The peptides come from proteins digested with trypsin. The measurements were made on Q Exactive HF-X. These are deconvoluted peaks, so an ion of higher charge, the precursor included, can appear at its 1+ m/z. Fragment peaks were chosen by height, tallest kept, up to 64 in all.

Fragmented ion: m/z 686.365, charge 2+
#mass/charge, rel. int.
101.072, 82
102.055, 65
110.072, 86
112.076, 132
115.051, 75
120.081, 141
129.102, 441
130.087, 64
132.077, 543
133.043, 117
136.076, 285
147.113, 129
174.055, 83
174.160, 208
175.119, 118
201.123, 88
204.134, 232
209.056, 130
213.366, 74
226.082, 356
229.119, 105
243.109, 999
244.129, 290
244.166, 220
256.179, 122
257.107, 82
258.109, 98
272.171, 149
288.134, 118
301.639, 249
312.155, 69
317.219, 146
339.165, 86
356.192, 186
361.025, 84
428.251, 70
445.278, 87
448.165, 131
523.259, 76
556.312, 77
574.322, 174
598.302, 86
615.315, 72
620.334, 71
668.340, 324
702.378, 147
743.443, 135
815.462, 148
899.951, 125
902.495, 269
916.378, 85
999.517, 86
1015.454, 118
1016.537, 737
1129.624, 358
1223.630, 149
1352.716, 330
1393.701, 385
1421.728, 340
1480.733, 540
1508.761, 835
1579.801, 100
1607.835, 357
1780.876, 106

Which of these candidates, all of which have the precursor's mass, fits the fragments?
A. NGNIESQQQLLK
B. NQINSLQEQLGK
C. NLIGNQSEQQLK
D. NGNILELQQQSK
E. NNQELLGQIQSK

Choice B (NQINSLQEQLGK).

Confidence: 99%
Ions assigned: immonium Q at 101.072, immonium E at 102.055, y1-H2O at 129.102, y1-NH3 at 130.087, y1 at 147.113, y2 at 204.134, b2-NH3 at 226.082, b2 at 243.109, y3 at 317.219, b3-NH3 at 339.165, b3 at 356.192, y4-NH3 at 428.251, y4 at 445.278, y5-H2O at 556.312, y5 at 574.322, y11-H2O++ at 620.334, y6 at 702.378, y7 at 815.462, y8 at 902.495, y9-NH3 at 999.517, y9 at 1016.537, y10 at 1129.624